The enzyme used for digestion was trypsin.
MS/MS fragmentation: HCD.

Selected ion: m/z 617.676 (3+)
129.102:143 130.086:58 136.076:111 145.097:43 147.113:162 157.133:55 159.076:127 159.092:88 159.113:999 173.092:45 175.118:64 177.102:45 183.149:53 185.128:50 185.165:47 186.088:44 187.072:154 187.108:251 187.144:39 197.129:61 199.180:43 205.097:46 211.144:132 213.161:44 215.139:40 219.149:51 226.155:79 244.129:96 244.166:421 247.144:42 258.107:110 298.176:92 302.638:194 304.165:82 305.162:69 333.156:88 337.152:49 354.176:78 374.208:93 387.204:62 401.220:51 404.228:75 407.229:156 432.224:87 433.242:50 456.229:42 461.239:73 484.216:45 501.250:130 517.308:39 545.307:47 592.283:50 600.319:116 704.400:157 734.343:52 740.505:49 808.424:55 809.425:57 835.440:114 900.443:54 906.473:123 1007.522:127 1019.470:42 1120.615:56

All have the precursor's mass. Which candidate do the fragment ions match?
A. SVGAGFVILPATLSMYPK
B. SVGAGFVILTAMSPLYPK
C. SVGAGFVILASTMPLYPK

B; SVGAGFVILTAMSPLYPK. Matched b and y ions by option: 7 for A, 10 for B and 7 for C.

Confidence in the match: high, 99%
Explained peaks: 129.102 is y1-18, 130.086 is y1-17, 136.076 is imm(Y), 145.097 is internal TA-28, 147.113 is y1, 159.113 is a2, 173.092 is internal TA, 177.102 is internal GF-28, 183.149 is internal PL-28, 185.165 is internal VI-28, 186.088 is internal GAG, 187.108 is b2, 187.144 is internal LT-28, 197.129 is internal LT-18, 205.097 is internal GF, 211.144 is internal PL, 213.161 is internal VI, 215.139 is internal LT, 219.149 is internal FV-28, 226.155 is y2-18, 244.129 is b3, 244.166 is y2, 247.144 is internal FV, 298.176 is internal SPL, 304.165 is internal GFV, 333.156 is internal GAGF, 354.176 is b5-18, 374.208 is internal PLY, 407.229 is y3, 461.239 is internal SPLY, 501.250 is b6-18, 600.319 is b7-18, 704.400 is y6, 835.440 is y7, 906.473 is y8, 1007.522 is y9, 1120.615 is y10